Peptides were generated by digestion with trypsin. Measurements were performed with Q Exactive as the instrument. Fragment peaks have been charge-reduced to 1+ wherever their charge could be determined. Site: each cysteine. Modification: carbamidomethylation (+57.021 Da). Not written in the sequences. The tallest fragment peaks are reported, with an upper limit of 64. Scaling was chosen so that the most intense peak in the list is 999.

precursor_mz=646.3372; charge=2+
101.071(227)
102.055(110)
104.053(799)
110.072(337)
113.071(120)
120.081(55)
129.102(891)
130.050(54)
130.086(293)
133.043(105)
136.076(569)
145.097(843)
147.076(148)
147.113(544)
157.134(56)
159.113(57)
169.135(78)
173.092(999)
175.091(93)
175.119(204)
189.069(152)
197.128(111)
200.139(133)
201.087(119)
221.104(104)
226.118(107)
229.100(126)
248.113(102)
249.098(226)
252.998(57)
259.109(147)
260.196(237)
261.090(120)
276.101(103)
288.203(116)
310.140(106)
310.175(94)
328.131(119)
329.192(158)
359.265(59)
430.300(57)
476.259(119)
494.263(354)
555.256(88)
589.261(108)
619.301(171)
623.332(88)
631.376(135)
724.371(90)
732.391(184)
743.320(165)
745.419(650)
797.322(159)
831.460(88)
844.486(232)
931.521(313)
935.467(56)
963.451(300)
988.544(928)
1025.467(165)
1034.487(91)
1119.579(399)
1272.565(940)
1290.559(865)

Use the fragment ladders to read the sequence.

The 2+ precursor ion, m/z 646.3372, has neutral mass 1290.660 Da.

y-ion series, C-terminus onward, starting at 19.018 (water plus a proton):
y1 147.113: +128.095 = K
y2 260.196: +113.083 = L/I
y3 359.265: +99.069 = V
y4 430.300: +71.035 = A
y6 631.376: +201.076 = a gap consistent with N + S
y7 745.419: +114.043 = N
y8 844.486: +99.067 = V
y9 931.521: +87.035 = S
y10 988.544: +57.023 = G
y11 1119.579: +131.035 = M
The last y ion falls 172.09 short of MH+, which corresponds to a gap consistent with A + T

These steps get as far as <172.09>MGSVN<201.076>AVLK, leaving the gaps open. L is written for L/I.

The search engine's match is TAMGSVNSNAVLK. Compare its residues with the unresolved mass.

Gap 172.09 -> TA (172.085)
Gap 201.076 -> SN (201.075)
Calculated mass 1290.660 Da; observed 1290.660 Da.

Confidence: 0.99
Assignments: b2 at 173.092; y10 at 988.544; y1-H2O at 129.102; a2 at 145.097; immonium M at 104.053; y7 at 745.419; y1 at 147.113; y11 at 1119.579; y9 at 931.521; y1-NH3 at 130.086; y2 at 260.196; y8 at 844.486; internal MG at 189.069; y6 at 631.376; internal MGS at 276.101; y3 at 359.265; y4 at 430.300